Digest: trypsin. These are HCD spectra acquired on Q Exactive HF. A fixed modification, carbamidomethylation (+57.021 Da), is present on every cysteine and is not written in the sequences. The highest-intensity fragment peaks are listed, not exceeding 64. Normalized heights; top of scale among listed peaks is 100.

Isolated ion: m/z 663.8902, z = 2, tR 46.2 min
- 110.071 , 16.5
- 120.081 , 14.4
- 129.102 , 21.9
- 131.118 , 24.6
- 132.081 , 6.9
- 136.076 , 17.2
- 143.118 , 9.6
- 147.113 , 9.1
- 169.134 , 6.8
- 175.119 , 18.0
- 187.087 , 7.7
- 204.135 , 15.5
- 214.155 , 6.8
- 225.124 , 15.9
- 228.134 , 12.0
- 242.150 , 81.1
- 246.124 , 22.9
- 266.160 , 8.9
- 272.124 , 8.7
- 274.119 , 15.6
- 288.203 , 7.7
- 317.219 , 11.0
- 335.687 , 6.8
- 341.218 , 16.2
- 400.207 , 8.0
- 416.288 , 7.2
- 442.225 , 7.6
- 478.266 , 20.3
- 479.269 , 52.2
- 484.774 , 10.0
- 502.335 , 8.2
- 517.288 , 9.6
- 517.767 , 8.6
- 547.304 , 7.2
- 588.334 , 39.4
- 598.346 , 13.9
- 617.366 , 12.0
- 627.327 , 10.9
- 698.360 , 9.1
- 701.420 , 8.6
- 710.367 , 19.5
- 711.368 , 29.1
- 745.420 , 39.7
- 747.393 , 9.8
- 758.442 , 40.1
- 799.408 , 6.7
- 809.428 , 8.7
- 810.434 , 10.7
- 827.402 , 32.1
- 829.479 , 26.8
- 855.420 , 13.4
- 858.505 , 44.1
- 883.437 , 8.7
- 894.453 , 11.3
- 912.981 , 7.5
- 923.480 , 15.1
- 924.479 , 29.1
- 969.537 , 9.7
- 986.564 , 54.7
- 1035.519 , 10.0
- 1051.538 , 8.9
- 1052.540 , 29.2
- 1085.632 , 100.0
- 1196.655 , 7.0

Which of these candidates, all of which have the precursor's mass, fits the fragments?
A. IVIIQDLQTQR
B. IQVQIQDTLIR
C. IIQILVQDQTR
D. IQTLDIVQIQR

Final answer: B, IQVQIQDTLIR.

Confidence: 0.99
Fragment matches:
ion	m/z
y1+ +R	175.119
y2+ +I	288.203
y4+ +TL	502.335
y5+ +D	617.366
y6+ +Q	745.420
y7+ +I	858.505
y8+ +Q	986.564
y9+ +V	1085.632
b2+ +IQ	242.150
b3+ +V	341.218
y8-NH3+	969.537
y10-NH3+	1196.655
y10-H2O++	598.346
b2-NH3+	225.124
a2+	214.155
Probable co-eluting peptide: SWQNVYCVLR (2+, m/z 662.83): b2+ 274.119, y4+ 547.304, y5+ 710.367, y6+ 809.428, y7+ 923.480, y8+ 1051.538